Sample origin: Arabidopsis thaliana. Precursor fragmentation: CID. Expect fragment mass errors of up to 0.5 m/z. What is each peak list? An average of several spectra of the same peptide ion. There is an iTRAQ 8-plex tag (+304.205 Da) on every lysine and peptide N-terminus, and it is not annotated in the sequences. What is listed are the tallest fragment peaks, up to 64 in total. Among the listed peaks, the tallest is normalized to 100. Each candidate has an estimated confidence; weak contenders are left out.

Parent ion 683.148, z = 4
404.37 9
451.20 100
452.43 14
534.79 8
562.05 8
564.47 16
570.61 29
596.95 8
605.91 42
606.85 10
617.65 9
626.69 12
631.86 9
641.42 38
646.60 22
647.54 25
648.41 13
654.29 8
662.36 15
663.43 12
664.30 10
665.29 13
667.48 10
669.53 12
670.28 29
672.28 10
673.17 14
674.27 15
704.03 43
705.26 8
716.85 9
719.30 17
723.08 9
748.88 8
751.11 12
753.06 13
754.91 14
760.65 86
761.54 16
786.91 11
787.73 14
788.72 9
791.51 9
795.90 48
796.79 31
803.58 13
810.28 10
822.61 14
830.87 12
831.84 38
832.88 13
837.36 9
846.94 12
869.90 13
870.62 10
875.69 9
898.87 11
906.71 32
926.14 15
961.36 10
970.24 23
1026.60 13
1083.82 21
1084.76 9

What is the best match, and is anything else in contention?
VDQGTLFDLILAANYLNIK (0.99)

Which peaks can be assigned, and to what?
404.37 (b1) | 451.20 (y1) | 564.47 (y2) | 605.91 (y8++) | 647.54 (b9++ or b3) | 662.36 (y9++) | 704.03 (b10++) | 760.65 (b11++) | 791.51 (y4) | 795.90 (b12++) | 831.84 (b13++) | 906.71 (y13++) | 970.24 (b15++) | 1026.60 (b16++) | 1083.82 (b17++)